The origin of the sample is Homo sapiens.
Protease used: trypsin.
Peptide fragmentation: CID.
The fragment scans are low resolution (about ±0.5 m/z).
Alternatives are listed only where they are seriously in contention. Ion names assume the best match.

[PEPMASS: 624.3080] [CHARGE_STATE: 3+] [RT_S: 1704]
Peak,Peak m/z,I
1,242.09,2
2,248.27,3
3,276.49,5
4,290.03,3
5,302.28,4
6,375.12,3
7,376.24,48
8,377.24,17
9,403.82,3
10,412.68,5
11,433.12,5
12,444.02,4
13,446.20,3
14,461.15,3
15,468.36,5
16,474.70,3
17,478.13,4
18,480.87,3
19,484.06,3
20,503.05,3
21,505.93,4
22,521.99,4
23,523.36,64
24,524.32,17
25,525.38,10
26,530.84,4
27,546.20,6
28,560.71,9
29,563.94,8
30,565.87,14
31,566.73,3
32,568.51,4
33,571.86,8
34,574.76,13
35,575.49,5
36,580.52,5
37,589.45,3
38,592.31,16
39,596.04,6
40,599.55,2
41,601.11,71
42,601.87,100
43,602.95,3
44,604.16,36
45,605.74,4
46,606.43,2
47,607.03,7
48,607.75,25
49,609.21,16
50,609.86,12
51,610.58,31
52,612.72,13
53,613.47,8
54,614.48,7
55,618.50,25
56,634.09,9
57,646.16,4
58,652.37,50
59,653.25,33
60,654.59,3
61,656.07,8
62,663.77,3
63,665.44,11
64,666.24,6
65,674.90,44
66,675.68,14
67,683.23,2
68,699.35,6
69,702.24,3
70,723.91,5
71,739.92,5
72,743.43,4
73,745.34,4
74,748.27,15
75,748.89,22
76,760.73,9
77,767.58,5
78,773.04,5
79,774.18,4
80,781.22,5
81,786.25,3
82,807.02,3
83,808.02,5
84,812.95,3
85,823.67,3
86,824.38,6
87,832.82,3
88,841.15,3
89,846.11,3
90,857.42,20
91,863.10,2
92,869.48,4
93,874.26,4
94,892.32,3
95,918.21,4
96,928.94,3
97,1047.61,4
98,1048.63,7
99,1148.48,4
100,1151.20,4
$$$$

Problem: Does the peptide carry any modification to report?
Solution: Yes - a TMT 6/10/11-plex tag on the N-terminus, carbamidomethylation on C5 and a TMT 6/10/11-plex tag on K12.

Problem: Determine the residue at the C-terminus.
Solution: Lysine (K)

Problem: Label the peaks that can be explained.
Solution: 376.24 = y1 +K[+229.1629]; 523.36 = y2 +F; 652.37 = y3 +E; 824.38 = y5 +TA; 604.16 = b3 +[+229.1629]-ENM; 1148.48 = b8; 574.76 = b8++; 610.58 = b9++ +A; 674.90 = b10++ +E; 565.87 = b8-H2O++; 601.11 = b9-H2O++; 618.50 = parent-H2O+++; 377.24 = y1 isotope

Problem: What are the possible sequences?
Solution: [+229.1629]-ENMPC[+57.0215]GETAEFK[+229.1629]
Reliability: high, 99%
Alternatives: -

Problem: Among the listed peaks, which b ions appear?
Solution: b3, b8, b9 and b10.